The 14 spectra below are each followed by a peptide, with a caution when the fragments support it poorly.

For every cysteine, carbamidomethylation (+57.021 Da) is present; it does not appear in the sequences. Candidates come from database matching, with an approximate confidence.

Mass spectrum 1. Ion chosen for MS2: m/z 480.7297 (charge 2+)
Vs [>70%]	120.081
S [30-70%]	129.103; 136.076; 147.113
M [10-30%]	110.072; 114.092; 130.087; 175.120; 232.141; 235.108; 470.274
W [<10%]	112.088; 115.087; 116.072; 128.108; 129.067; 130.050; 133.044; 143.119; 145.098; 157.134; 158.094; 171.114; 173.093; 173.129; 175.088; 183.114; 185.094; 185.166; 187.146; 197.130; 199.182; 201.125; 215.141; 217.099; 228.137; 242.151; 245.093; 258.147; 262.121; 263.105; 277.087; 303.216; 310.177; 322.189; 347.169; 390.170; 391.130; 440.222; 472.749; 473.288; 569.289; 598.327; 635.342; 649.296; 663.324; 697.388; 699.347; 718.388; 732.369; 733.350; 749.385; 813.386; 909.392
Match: FNM[Oxidation]ELYK
How sure: toss-up
Other candidates: none in contention
Assigned peaks: 120.081 is immonium F; 129.103 is y1-H2O; 130.087 is y1-NH3; 136.076 is immonium Y; 147.113 is y1; 245.093 is b2-NH3; 262.121 is b2; 310.177 is y2; 390.170 is internal M[Oxidation]EL; 391.130 is internal NM[Oxidation]E; 635.342 is y5-CH4SO; 699.347 is y5; 749.385 is y6-CH4SO; 813.386 is y6

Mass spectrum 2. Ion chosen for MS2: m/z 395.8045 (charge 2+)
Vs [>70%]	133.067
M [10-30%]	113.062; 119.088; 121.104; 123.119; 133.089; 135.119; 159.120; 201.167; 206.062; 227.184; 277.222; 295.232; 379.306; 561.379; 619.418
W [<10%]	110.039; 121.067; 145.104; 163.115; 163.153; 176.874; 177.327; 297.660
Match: no reliable match

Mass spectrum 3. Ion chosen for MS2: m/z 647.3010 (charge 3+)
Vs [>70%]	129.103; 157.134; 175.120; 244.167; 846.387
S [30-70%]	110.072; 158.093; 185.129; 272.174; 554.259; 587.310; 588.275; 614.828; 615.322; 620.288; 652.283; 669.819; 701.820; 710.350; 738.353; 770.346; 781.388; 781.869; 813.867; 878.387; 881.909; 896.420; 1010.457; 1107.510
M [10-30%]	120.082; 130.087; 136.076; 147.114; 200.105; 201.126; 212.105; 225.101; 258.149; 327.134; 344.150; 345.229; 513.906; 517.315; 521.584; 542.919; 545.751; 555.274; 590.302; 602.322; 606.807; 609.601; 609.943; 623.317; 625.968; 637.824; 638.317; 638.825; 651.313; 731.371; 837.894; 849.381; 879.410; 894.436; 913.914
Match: unidentified

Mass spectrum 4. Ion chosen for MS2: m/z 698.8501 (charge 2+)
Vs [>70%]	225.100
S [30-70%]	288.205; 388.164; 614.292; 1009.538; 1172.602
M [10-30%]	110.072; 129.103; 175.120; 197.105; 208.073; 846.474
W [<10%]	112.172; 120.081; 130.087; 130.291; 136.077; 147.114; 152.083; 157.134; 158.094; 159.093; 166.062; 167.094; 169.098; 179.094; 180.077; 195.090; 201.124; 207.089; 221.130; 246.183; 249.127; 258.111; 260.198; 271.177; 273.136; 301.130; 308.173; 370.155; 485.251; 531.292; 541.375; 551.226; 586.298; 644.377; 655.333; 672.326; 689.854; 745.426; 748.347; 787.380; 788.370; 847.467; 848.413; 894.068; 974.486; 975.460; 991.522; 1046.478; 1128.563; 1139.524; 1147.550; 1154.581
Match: unassigned

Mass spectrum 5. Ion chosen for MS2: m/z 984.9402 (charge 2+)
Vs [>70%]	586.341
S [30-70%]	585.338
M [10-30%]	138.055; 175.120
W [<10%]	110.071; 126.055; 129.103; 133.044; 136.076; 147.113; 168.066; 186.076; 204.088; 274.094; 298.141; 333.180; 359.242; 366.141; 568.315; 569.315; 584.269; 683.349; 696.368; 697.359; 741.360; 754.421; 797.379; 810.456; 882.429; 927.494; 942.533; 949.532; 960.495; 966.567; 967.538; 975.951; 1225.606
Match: none found

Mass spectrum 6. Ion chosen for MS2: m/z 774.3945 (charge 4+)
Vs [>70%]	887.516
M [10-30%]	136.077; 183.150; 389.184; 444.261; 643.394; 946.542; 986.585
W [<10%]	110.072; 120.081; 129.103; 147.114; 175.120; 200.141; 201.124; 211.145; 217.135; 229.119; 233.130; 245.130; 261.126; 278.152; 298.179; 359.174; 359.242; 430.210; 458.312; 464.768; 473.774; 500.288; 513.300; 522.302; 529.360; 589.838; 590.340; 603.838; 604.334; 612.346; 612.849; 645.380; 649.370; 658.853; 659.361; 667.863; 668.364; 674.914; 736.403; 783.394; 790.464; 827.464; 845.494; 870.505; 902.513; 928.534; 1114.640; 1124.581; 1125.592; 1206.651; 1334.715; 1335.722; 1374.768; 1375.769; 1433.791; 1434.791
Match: not identified

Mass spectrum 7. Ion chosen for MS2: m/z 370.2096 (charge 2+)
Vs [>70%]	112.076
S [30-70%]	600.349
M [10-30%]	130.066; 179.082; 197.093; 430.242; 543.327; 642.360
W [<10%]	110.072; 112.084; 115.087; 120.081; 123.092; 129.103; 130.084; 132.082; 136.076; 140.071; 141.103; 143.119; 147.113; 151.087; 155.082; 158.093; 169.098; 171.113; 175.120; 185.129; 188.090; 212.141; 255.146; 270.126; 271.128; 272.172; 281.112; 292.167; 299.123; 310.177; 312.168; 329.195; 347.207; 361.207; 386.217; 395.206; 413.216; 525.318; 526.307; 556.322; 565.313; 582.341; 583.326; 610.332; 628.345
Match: unidentified

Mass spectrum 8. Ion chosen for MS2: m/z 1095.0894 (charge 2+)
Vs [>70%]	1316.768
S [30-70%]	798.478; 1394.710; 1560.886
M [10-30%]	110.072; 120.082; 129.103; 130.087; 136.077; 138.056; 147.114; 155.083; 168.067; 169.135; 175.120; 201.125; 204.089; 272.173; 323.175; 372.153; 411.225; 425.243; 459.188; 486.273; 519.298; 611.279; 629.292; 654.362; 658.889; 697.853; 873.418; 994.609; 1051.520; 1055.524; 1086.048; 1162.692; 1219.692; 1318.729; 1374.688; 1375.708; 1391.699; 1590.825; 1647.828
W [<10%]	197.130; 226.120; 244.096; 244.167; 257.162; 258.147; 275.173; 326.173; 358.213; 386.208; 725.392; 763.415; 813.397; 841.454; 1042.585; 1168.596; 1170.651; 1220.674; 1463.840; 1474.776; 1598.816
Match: LDVTLGPVPEIGGSEAPAPQNK
How sure: very likely
Other candidates: LDVTLGPVPEIGGSEAPAPNQK, long shot
The order of two neighbouring residues is in doubt.
PTMs: none | Monoisotopic mass: 2188.1376 Da
Assigned peaks for the leading candidate: 129.103 is y1-H2O; 130.087 is y1-NH3; 147.114 is y1; 201.125 is a2; 411.225 is b4-H2O; 486.273 is y4; 654.362 is y6; 697.853 is y14^2+; 725.392 is y7; 1055.524 is y11; 1168.596 is y12; 1394.710 is y14; 1590.825 is y16; 1647.828 is y17

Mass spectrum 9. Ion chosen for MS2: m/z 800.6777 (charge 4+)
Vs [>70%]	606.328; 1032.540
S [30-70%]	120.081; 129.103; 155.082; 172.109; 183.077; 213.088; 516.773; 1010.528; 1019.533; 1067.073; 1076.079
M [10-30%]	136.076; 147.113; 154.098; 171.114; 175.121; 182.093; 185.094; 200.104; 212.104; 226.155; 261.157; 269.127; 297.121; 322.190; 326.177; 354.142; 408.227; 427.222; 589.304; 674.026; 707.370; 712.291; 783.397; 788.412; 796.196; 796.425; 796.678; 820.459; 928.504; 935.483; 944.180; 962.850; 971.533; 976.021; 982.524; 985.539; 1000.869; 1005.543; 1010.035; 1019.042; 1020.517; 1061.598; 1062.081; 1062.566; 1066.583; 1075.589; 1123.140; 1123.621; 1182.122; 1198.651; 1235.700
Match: QAGGGGGTGSPKLVALRLEMSSLPDLTPTFNK
How sure: very likely
Other candidates: none in contention
PTMs: none | Monoisotopic mass: 3198.6707 Da
Assigned peaks: 120.081 is immonium F; 129.103 is y1-H2O; 147.113 is y1; 171.114 is internal VA; 172.109 is a2; 182.093 is b2-H2O; 183.077 is b2-NH3; 185.094 is internal SP; 200.104 is b2; 213.088 is internal PD; 226.155 is internal PK; 261.157 is y2; 297.121 is b4-NH3; 354.142 is b5-NH3; 408.227 is y3; 427.222 is internal PDLT; 516.773 is y9^2+; 589.304 is y5-NH3; 606.328 is y5; 707.370 is y6; 796.425 is precursor-NH3^4+; 796.678 is precursor-NH3^4+ isotope; 820.459 is y7; 935.483 is y8; 962.850 is y28^3+; 976.021 is b21-NH3^2+; 1000.869 is y30^3+; 1019.042 is b22-H2O^2+; 1019.533 is b22-NH3^2+; 1032.540 is y9; 1066.583 is y19^2+; 1076.079 is b23-NH3^2+; 1182.122 is b25-NH3^2+; 1235.700 is y22^2+

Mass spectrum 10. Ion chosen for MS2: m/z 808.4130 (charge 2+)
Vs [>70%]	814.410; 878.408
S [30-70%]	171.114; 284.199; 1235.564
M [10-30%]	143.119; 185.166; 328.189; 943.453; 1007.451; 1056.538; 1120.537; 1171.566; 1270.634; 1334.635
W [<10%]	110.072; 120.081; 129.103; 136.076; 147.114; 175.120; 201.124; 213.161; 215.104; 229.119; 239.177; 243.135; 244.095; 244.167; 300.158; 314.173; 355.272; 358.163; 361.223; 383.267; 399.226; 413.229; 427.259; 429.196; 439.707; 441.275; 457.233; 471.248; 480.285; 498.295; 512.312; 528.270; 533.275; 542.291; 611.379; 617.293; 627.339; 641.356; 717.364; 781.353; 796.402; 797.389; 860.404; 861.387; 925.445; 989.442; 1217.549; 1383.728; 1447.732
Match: not identified

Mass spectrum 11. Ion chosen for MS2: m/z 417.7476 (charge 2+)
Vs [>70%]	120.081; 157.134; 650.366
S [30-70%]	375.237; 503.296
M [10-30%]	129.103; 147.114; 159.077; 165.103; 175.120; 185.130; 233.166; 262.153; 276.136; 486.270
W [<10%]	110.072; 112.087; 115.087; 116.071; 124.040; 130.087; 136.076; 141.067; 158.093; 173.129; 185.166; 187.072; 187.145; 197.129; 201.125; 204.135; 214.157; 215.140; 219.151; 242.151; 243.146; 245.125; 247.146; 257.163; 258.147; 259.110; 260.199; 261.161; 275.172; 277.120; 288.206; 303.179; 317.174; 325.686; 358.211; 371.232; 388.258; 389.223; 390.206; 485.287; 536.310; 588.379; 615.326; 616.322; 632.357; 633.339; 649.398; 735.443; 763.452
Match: ALFQLSR
How sure: near certain
Other candidates: none in contention
PTMs: none | Monoisotopic mass: 833.4759 Da
Assigned peaks: 112.087 is immonium R-NH3; 120.081 is immonium F; 157.134 is a2; 158.093 is y1-NH3; 173.129 is internal LS-CO; 175.120 is y1; 185.130 is b2; 201.125 is internal LS; 214.157 is internal QL-CO; 233.166 is internal LF-CO; 242.151 is internal QL; 243.146 is y4-H2O^2+; 245.125 is y2-NH3; 261.161 is internal LF; 262.153 is y2; 276.136 is internal FQ; 317.174 is y5-NH3^2+; 325.686 is y5^2+; 358.211 is y3-NH3; 375.237 is y3; 389.223 is internal LFQ; 485.287 is y4-H2O; 486.270 is y4-NH3; 503.296 is y4; 632.357 is y5-H2O; 633.339 is y5-NH3; 650.366 is y5; 763.452 is y6

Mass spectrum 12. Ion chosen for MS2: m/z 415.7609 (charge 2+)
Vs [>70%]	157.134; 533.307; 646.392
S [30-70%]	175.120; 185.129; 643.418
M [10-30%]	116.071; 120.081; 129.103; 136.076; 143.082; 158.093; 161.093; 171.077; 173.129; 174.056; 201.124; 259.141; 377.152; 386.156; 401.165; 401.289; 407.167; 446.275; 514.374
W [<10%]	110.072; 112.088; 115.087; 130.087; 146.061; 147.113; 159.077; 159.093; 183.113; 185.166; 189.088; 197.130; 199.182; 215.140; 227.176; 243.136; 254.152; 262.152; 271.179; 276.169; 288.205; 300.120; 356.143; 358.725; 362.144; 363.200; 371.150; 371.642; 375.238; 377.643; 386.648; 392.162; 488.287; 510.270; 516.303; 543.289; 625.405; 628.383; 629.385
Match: ALLSAVTR
How sure: very likely
Other candidates: none in contention
PTMs: none | Monoisotopic mass: 829.5022 Da
Assigned peaks: 112.088 is immonium R-NH3; 157.134 is a2; 158.093 is y1-NH3; 159.077 is internal SA; 173.129 is internal LS-CO; 175.120 is y1; 183.113 is internal LS-H2O; 185.129 is b2; 199.182 is internal LL-CO; 201.124 is internal LS; 227.176 is internal LL; 259.141 is y2-NH3; 276.169 is y2; 375.238 is y3; 446.275 is y4; 533.307 is y5; 628.383 is y6-H2O; 646.392 is y6

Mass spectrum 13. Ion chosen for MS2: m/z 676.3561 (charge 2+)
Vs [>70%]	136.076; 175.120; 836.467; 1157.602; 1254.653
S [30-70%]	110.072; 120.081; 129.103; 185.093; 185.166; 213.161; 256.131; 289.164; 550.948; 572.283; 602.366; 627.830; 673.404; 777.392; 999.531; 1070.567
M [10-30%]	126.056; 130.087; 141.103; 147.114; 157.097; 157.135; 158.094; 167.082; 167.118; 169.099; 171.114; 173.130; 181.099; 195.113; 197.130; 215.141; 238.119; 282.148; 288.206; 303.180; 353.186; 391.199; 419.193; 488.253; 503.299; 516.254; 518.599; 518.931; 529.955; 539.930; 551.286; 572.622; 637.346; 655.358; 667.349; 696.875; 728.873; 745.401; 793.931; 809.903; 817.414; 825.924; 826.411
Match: unidentified

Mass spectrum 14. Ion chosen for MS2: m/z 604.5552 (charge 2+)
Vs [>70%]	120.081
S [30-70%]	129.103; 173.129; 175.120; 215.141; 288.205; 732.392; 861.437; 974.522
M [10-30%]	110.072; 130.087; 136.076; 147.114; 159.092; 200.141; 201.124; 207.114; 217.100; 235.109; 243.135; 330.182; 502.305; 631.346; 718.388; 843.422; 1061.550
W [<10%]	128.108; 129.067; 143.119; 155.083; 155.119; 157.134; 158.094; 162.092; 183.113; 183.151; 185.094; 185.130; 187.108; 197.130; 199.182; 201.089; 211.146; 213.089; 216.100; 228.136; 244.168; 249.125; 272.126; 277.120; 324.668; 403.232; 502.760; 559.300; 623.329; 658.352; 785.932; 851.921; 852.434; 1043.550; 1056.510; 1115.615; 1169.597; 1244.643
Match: no peptide assigned

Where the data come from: The biological source of the sample is Homo sapiens. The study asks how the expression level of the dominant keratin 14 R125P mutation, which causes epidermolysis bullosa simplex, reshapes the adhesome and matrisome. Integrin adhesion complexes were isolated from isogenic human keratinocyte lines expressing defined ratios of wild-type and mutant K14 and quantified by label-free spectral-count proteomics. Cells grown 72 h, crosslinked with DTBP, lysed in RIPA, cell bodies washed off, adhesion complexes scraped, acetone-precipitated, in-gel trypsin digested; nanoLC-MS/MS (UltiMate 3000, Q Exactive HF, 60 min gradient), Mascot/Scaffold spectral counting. Proteolytic enzyme: trypsin. The mass spectrometer used for acquisition was Q Exactive HF.